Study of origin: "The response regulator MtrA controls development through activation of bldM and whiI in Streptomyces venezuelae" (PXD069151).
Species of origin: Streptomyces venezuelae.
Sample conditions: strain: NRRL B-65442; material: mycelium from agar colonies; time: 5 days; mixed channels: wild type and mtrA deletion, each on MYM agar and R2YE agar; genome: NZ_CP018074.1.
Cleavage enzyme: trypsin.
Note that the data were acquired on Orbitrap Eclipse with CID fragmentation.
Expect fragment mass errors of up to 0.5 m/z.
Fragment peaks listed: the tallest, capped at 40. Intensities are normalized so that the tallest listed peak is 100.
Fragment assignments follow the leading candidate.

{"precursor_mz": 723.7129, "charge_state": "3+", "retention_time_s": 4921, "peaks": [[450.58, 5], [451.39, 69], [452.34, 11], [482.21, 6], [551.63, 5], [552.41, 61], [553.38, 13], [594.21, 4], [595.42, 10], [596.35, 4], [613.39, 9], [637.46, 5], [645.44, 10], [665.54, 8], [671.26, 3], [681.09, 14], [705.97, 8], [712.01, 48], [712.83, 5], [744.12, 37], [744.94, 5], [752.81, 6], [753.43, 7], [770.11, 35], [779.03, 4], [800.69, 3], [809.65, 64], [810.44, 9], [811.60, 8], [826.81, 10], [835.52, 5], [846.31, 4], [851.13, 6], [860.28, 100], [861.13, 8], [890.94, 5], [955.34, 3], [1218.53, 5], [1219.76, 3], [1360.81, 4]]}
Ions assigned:
- 451.39: y1
- 552.41: y2
- 665.54: y3
- 779.03: y12^2
- 835.52: y13^2
- 613.39: b5
- 1218.53: b10
- 645.44: b11^2
- 1360.81: b12
- 681.09: b12^2
- 752.81: b14^2
- 860.28: b16^2
- 770.11: y12-18^2
- 482.21: b4-18
- 595.42: b5-18
- 744.12: b14-18^2
- 851.13: b16-18^2
- 809.65: y5 or b15^2
- 452.34: y1 isotope
- 553.38: y2 isotope
Leading candidate: ELEQIDFEDVAASGLTK[TMTpro]
Confidence: very likely
Mods: a TMTpro tag on K17
Theoretical neutral mass: 2168.1173 Da
Mass error: -0.2 ppm
Neutral mass: 2168.117 Da